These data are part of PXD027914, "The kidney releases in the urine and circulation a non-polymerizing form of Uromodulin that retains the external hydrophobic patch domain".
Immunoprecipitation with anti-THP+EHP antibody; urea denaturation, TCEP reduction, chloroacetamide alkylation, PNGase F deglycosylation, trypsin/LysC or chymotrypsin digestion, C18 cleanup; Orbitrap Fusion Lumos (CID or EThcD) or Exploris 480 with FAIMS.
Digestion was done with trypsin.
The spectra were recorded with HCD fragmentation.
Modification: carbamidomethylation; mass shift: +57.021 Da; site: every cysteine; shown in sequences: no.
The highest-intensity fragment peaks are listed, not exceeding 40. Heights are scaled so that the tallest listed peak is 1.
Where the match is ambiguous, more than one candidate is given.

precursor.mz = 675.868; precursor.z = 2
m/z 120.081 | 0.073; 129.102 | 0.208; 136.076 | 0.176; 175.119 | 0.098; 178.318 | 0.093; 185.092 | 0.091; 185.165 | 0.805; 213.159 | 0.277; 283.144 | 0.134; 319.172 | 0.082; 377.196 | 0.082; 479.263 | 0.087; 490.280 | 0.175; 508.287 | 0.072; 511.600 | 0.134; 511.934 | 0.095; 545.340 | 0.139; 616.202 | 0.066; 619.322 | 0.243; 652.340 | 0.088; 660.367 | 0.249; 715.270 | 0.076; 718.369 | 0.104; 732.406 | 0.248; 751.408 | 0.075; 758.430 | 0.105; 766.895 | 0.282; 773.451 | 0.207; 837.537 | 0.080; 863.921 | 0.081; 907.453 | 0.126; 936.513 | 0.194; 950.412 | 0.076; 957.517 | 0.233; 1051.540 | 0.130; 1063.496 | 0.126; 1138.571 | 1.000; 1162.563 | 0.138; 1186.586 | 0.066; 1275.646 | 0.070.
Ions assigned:
y1 +R: 175.119
y3 +GS: 319.172
y5 +LL: 545.340
y6 +D: 660.367
y7 +I: 773.451
y8 +Y: 936.513
y9 +D: 1051.540
y10 +S: 1138.571
y11^2+ +V: 619.322
b2 +LV: 213.159
a2: 185.165
immonium Y: 136.076
Proposed peptide: LVSDYIDLLGSR, probability 99%
PTMs: none
Molecular formula: C60H99N15O20
Monoisotopic mass: 1349.7191 Da
Matched intensity: 52%
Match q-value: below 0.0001
Order taken from the database: G10-S11
Probably co-isolated: QTCDEVLKELGIKNDPQLELAMR, charge 4, m/z 675.85; its peaks: y3 377.196, y4 490.280, y6 732.406, y8 957.517, y10 1186.586